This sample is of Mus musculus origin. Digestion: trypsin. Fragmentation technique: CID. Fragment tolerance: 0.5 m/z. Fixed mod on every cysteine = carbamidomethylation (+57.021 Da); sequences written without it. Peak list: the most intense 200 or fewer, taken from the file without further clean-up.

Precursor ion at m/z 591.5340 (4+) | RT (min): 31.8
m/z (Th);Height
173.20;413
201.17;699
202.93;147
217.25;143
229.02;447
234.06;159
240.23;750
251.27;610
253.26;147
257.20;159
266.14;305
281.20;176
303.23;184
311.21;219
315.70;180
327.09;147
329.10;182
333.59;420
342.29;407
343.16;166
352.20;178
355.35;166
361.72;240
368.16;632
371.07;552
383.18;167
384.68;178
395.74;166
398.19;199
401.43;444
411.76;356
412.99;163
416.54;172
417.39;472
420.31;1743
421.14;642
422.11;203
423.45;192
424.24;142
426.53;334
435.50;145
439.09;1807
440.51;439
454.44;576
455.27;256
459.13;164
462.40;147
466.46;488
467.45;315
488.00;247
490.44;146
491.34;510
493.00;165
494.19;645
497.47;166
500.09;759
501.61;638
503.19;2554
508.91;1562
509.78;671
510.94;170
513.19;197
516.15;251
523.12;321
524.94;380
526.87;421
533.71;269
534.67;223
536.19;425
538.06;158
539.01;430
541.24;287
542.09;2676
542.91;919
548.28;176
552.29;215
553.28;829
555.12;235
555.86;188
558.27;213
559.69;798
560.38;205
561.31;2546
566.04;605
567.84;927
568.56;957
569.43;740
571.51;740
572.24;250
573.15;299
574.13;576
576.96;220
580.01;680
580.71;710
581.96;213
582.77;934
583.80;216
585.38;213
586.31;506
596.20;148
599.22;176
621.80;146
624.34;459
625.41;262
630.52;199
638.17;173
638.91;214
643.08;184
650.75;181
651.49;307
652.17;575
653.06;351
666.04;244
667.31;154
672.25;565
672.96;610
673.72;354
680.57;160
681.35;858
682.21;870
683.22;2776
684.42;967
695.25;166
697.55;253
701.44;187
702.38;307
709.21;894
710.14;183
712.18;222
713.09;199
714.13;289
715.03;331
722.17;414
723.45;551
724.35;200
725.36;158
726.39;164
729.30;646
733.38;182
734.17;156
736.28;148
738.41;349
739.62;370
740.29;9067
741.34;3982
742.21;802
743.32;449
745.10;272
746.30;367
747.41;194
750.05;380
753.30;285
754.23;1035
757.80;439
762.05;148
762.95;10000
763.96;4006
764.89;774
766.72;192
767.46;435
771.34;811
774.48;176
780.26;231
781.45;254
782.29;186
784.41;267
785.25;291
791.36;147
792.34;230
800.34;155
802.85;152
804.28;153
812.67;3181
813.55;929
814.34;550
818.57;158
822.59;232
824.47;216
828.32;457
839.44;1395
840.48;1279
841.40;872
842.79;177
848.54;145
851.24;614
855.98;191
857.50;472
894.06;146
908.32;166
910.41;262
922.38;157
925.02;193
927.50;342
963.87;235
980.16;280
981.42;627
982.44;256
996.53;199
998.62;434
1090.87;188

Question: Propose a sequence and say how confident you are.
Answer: {"HQGVMVGMGQK[+6.0201]DSYVGDEAQSK[+6.0201]": 0.99}

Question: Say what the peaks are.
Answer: b2 (266.14); y3 (368.16); y8++ (420.31); y4 (439.09); b14+++ or y14+++ (508.91); b15+++ (542.09); b5 (553.28); b6 (652.17); b13++ or a7 (681.35); y6 (683.22); b7 (709.21); b7 isotope (710.14); y7 (740.29); y7 isotope (741.34); b14++ (762.95); b15++ (812.67); y8 (839.44)

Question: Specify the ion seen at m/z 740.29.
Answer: The ion y7 accounts for m/z 740.29: the last 7 residues (GDEAQSK), charge 1+.

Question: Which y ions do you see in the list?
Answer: y3, y4, y6, y7 and y8.

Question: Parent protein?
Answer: Actin, cytoplasmic 2 (Actg1, P63260), residues 40 to 61; it is shared, with other genes numbering 6.

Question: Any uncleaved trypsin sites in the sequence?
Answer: No missed sites.